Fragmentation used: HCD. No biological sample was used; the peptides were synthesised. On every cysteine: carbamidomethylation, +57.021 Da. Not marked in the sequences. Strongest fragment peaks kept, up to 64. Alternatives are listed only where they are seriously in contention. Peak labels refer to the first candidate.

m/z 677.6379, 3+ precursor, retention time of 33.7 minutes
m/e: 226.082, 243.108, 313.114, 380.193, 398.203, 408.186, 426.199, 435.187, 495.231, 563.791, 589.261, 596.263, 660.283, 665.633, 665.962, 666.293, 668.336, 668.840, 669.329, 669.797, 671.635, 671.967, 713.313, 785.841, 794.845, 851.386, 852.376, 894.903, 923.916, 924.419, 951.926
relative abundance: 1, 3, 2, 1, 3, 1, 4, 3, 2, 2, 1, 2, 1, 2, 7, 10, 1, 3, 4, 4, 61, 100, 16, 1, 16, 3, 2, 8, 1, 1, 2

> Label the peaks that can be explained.
671.967 [prec-NH3^3] | 671.635 [prec-H2O^3] | 794.845 [y_12^2] | 713.313 [y_11^2] | 894.903 [y_14^2] | 426.199 [b_4-NH3] | 669.797 [y_10^2] | 851.386 [y_13^2] | 243.108 [b_2] | 596.263 [y_9^2] | 313.114 [b_3-NH3] | 951.926 [y_15^2] | 495.231 [y_7^2] | 226.082 [b_2-NH3] | 589.261 [b_5-NH3] | 785.841 [y_12-H2O^2]

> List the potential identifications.
QNSLYSFSDHYTHFER
Probability correct: 99%
Lower-ranked matches: none close

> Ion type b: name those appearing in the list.
b2.